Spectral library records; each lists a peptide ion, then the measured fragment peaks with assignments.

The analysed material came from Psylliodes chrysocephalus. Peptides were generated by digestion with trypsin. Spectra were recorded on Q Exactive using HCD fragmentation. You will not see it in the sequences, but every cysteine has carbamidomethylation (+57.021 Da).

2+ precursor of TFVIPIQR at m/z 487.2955
70.07/0.163 = imm. P
72.08/0.200 = imm. V
84.08/0.073
86.10/1.000 = imm. L/I
120.08/0.311 = imm. F
129.10/0.153
136.08/0.112
143.08/0.131
143.12/0.069
147.11/0.152
159.09/0.061
171.11/0.067
173.13/0.076
175.09/0.066
175.12/0.175 = y1
185.16/0.127 = internal VI-28
191.08/0.148
201.12/0.240
213.16/0.073 = internal VI
218.15/0.074
219.08/0.207
221.13/0.749 = a2
228.13/0.064
249.12/0.616 = b2
257.16/0.086 = y4^2
270.15/0.064
285.19/0.055
285.69/0.081
332.16/0.059
348.19/0.260 = b3
435.70/0.055
496.29/0.053 = y4-17
513.31/0.588 = y4
569.38/0.098
570.38/0.156
626.40/0.226 = y5
640.42/0.060
641.42/0.102
725.47/0.314 = y6
754.50/0.085
Conf.: good, 95%

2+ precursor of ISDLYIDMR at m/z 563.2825
84.08/0.035
86.10/1.000 = imm. L/I
110.07/0.032
120.08/0.102
129.10/0.074
136.08/0.094 = imm. Y
147.11/0.043
159.08/0.024
171.15/0.024
173.13/0.215 = a2
175.12/0.092 = y1
183.11/0.040 = b2-18
187.07/0.027
199.18/0.027
200.14/0.056
201.12/0.259 = b2
215.14/0.056
228.13/0.027
229.12/0.034 = internal DL
243.13/0.034
248.16/0.024
249.16/0.049 = internal LY-28
277.15/0.029 = internal LY
285.16/0.031
298.14/0.113 = b3-18
306.16/0.483 = y2
316.15/0.296 = b3
392.18/0.025 = internal DLY
401.24/0.039
421.19/0.066 = y3
456.27/0.029
460.24/0.024
479.21/0.039 = internal SDLY
534.27/0.129 = y4
650.35/0.030
697.33/0.284 = y5
810.42/0.159 = y6
897.45/0.037
925.44/0.231 = y7
1012.48/0.267 = y8
Conf.: firm, 99%

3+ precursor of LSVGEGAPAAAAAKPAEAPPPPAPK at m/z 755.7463
159.11/0.078
173.13/0.096 = a2
200.14/0.105 = internal AK
201.12/0.241 = b2
203.12/0.213
231.12/0.086
240.13/0.085 = internal APA
244.16/0.146 = y2
258.14/0.076
282.18/0.166 = b3-18
311.17/0.103 = internal APAA
315.13/0.079 = internal GEGA
369.18/0.103 = internal PAEA
382.21/0.143 = internal PAAAA
453.25/0.144 = internal PAAAAA
483.22/0.103
509.31/0.082 = y5
510.26/0.089
581.34/0.127
606.36/0.091 = y6
703.42/0.276 = y7
722.36/0.130
745.46/0.101
774.44/0.073 = y8
826.46/1.000 = y18^2
861.98/0.105 = y19^2
874.44/0.076
888.48/0.086
890.49/0.414 = y20^2
955.01/0.137 = y21^2
983.53/0.637 = y22^2
1017.02/0.135
1017.52/0.199
1033.06/0.129 = y23^2
1071.58/0.675 = y11
1077.07/0.087
1083.05/0.077
1199.68/0.099 = y12
1200.66/0.073
1270.72/0.087 = y13
Conf.: firm, 99%

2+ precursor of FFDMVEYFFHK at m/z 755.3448
110.07/0.108 = imm. H
120.08/1.000 = imm. F
129.10/0.066 = y1-18
136.08/0.065 = imm. Y
147.11/0.049 = y1
159.09/0.072
175.12/0.034
185.09/0.057
213.09/0.070
219.08/0.029 = internal DM-28
247.07/0.044 = internal DM
262.12/0.030
263.10/0.048 = internal FD
266.16/0.087 = y2-18
267.15/0.516 = a2
284.14/0.038
284.17/0.179 = y2
285.13/0.046 = internal FH
295.14/0.123 = b2
346.14/0.039 = internal DMV
359.17/0.116
360.15/0.095
394.14/0.053 = internal FDM
410.17/0.445 = b3
431.24/0.107 = y3
465.22/0.042
578.31/0.078 = y4
680.84/0.028
718.39/0.062
724.30/0.030
741.37/0.103 = y5
742.36/0.030
852.40/0.042 = y6-18
870.41/0.186 = y6
881.45/0.033
882.45/0.034
969.48/0.138 = y7
1100.52/0.092 = y8
1215.55/0.217 = y9
1362.63/0.028 = y10
Conf.: firm, 99%

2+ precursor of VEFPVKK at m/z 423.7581
70.07/0.036 = imm. P
72.08/1.000 = imm. V
84.04/0.078 = imm. E-18
84.08/0.177 = imm. K-17
86.10/0.931
86.10/0.034
102.06/0.231 = imm. E
120.08/0.293 = imm. F
129.10/0.260 = y1-18
130.09/0.090 = y1-17
147.11/0.253 = y1
175.12/0.224
183.11/0.073
191.12/0.067
197.13/0.543 = internal PV
201.12/0.935 = a2
215.14/0.531
217.13/0.061
225.12/0.121
229.12/0.899 = b2
243.13/0.200
275.21/0.147 = y2
309.18/0.067
309.70/0.124 = y5^2
325.22/0.063 = internal PVK
337.19/0.036
347.23/0.069
359.15/0.061
361.18/0.089
365.22/0.034 = y6-18^2
389.25/0.051
414.67/0.055
471.33/0.365 = y4
474.27/0.068
476.28/0.195
603.31/0.177
605.32/0.101
606.34/0.073
618.40/0.333 = y5
747.44/0.080 = y6
Conf.: firm, 99%